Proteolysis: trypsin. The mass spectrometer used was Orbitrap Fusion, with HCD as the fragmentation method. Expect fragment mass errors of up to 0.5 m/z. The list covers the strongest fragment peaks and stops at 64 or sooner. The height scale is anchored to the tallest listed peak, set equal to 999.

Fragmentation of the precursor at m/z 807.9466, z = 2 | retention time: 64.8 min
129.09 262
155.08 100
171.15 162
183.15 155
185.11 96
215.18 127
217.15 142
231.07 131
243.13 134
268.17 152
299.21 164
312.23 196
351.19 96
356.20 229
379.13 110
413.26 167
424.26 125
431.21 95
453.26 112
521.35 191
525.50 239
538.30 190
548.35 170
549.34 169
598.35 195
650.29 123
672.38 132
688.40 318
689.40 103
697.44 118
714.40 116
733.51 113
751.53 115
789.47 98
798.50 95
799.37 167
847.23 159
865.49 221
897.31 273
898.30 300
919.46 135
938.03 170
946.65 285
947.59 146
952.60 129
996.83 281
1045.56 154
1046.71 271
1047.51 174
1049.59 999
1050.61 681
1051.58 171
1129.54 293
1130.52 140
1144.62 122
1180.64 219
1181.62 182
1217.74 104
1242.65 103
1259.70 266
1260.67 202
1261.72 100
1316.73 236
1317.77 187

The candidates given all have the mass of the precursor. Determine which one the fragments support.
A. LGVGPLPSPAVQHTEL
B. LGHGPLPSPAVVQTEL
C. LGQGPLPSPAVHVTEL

LGQGPLPSPAVHVTEL (C). The number of matched b and y ions is 3 for A, 4 for B and 14 for C.

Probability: 99%
Peak identities: 1049.59 is y10; 1050.61 is y10 isotope; 1259.70 is y12; 525.50 is y10++; 1316.73 is y13; 356.20 is b4; 865.49 is y8; 1260.67 is y12 isotope; 598.35 is y5; 538.30 is a6; 1317.77 is y13 isotope; 548.35 is b6-H2O; 299.21 is b3; 171.15 is b2; 243.13 is y2-H2O; 952.60 is y9; 1144.62 is y11-H2O; 697.44 is y6; 751.53 is y15++; 453.26 is b5